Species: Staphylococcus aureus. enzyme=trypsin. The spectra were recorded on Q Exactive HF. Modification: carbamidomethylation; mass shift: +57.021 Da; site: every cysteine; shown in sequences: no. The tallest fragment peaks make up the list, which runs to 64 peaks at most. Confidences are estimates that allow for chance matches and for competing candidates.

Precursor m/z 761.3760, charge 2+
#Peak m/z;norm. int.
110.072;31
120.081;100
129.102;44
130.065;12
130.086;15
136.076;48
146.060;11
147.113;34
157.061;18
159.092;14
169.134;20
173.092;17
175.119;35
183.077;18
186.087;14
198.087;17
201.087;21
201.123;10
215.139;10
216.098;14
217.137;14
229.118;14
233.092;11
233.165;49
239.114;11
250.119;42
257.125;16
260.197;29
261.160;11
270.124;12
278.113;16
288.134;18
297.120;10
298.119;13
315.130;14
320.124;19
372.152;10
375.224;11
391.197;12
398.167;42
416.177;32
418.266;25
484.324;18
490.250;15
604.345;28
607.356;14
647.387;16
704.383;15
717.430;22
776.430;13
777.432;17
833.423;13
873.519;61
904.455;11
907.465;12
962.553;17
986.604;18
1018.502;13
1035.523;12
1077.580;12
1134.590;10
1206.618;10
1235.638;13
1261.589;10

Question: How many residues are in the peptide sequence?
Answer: Its length is 14 residues.

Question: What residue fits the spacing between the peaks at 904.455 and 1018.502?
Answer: Here the gap is 114.047, a match for asparagine (N) with its residue mass of 114.043.

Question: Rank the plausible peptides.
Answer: IFGDANAETIDDLK
Certainty: 0.99
Competing matches: -

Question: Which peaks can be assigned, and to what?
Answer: 120.081 imm(F), 233.165 a2, 129.102 y1-H2O, 147.113 y1, 416.177 int. NAET, 260.197 y2, 320.124 int. FGD, 257.125 int. ANA, 130.086 y1-NH3, 490.250 y4, 704.383 y6, 315.130 int. NAE, 833.423 y7, 1018.502 y9, 375.224 y3, 261.160 b2, 904.455 y8, 1261.589 y12, 372.152 int. DANA, 297.120 int. NAE-H2O

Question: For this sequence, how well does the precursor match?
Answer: The error is +1.0 ppm relative to the theoretical m/z of 761.3752.